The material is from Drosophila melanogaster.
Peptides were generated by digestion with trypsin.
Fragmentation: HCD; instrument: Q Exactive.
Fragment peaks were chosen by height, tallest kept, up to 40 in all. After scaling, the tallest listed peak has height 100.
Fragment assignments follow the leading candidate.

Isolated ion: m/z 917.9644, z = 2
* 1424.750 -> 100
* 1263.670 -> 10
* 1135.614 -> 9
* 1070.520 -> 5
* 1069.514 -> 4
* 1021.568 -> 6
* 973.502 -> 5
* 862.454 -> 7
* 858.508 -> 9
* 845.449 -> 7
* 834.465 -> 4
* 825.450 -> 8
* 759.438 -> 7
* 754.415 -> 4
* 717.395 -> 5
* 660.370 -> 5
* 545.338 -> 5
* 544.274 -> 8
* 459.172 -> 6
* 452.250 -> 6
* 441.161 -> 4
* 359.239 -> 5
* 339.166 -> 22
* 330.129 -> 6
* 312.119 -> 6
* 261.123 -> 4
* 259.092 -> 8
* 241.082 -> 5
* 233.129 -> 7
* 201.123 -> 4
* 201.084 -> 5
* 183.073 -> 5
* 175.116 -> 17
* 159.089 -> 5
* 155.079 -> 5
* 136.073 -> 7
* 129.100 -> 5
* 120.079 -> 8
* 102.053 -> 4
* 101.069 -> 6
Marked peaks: 175.116 is y1+, 545.338 is y4+, 660.370 is y5+, 759.438 is y6+, 858.508 is y7+, 1021.568 is y8+, 1135.614 is y9+, 1263.670 is y10+, 201.084 is b2+, 330.129 is b3+, 459.172 is b4+, 183.073 is b2-H2O+, 312.119 is b3-H2O+, 441.161 is b4-H2O+, 102.053 is a1+, 136.073 is imm. Y
Top hit: EAEEIQNYVVDELKR [99%]
Mods: none; Chemical formula: C79H127N21O29; Theoretical neutral mass: 1833.9109 Da; Intensity explained: 31%; Bond coverage: 11 of 14; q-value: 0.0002; From protein: Cyclic GMP-AMP synthase-like protein (CG7194, Q9VSH0); Measured neutral mass: 1833.914 Da